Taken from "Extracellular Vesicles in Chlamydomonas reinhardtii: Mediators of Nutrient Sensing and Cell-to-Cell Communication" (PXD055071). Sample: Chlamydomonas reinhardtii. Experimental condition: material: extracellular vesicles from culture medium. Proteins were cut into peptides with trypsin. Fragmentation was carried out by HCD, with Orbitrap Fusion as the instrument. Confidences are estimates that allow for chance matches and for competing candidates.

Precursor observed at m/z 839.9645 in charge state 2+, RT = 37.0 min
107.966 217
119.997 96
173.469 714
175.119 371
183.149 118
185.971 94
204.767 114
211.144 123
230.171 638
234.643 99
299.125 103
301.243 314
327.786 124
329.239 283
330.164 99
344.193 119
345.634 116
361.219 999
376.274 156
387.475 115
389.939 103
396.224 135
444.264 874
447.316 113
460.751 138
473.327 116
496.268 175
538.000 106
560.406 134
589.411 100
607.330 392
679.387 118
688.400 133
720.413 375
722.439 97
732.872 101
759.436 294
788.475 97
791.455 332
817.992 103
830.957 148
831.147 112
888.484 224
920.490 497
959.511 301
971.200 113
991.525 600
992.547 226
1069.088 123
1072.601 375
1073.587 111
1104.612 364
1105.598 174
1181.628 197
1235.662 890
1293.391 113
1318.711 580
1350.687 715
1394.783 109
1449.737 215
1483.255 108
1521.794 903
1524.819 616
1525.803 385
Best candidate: [+229.1629]-VDYLAEAIVDSVR - secure, 99%
Modifications: a TMT 6/10/11-plex tag on the N-terminus
Elemental formula: C72[13C]4H124N17[15N]O24
Precursor error: +0.2 ppm
Share of listed intensity explained: 57%
Cleavages seen: 10 of 12
Source protein: Aspartate aminotransferase (CHLRE_02g097900v5, A8I263)
Residues: 414-426
Protein's organism: Chlamydomonas reinhardtii
Observed mass: 1677.914 Da
Order not fixed by the main ion series: V9-D10, S11-V12
Ions assigned: {"y1": 175.119, "intact tag": 230.171, "a1": 301.243, "b1": 329.239, "y3-17": 344.193, "y3": 361.219, "b2": 444.264, "b3": 607.330, "y6": 688.400, "b4": 720.413, "y7": 759.436, "b5": 791.455, "precursor-18^2": 830.957, "y8": 888.484, "b6": 920.490, "y9": 959.511, "b7": 991.525, "y10": 1072.601, "b8": 1104.612, "y11": 1235.662, "b10": 1318.711, "y12": 1350.687}